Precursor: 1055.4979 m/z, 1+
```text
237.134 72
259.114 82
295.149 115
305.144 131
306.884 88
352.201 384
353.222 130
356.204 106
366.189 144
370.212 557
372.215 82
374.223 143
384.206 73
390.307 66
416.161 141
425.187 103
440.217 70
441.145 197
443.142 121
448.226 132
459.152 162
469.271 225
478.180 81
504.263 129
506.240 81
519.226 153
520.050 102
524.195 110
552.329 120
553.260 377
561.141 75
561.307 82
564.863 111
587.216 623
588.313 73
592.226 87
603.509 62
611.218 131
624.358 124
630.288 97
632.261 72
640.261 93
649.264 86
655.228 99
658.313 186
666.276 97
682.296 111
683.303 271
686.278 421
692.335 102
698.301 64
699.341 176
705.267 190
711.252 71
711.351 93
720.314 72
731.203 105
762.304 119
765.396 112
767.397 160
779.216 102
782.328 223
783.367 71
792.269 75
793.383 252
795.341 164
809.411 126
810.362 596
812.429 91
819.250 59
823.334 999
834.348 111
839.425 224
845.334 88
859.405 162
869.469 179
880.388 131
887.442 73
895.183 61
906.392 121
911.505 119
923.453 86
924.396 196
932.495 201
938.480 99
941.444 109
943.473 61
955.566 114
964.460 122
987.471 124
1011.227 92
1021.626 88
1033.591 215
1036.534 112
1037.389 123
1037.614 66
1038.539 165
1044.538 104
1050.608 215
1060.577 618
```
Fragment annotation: 370.212 is y3, 469.271 is y4, 459.152 is b4, 587.216 is b5, 686.278 is b6, 823.334 is b7, 924.396 is b8, 352.201 is y3-H2O, 441.145 is b4-H2O, 906.392 is b8-H2O, 795.341 is a7
Rank 1: (pyro)-QMSEQVHTL
Match probability: 0.99
Other contenders: none
Chemical formula: C44H70N12O16S
Error: +14.5 ppm
Share of listed intensity explained: 26%
Protein: Golgin subfamily A member 2 (GOLGA2, Q08379)

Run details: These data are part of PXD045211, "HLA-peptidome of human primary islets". Sample source (organism): Homo sapiens. The study asks how interferon-alpha changes the HLA class I peptide repertoire presented by pancreatic beta cells, relevant to type 1 diabetes. This dataset holds the validation arm: HLA-I-bound peptides eluted from untreated primary human islet preparations from two non-diabetic donors, each injected twice. Sample conditions: material: pancreatic islets; clinical group: non-diabetic donor; treatment: none (untreated); extract: HLA class I-bound peptides (W6/32 immunoprecipitation). The spectra come from peptides that were not subjected to protease digestion. Spectra were acquired on timsTOF SCP.